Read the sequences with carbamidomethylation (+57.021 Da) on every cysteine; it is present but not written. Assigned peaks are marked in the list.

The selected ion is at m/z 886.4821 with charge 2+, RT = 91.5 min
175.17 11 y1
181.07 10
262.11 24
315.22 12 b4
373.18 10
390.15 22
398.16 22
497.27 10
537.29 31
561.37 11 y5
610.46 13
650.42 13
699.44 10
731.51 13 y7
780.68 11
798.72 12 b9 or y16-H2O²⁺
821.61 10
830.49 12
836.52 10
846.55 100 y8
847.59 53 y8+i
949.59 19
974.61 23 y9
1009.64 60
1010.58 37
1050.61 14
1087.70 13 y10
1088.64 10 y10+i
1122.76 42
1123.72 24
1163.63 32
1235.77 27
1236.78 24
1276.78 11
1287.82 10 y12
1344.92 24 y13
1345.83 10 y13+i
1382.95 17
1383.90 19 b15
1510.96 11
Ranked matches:
- SAVGIGSLLQDGIGDTLR | confident
PTMs: none
Elemental formula: C75H130N22O27
Mass error: +1.2 ppm
Matched intensity: 38%
Bond coverage: 10 of 17
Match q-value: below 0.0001
Precursor neutral mass: 1770.950 Da
Residues the ladder does not order: S1-G4, S7-L8, G12-I13, G14-D15, T16-L17

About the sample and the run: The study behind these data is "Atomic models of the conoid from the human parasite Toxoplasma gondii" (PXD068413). Sample species: Toxoplasma gondii. The digest was prepared with trypsin. Acquisition was done on Orbitrap Eclipse. Fragments were measured at unit resolution, so match them within 0.5 m/z.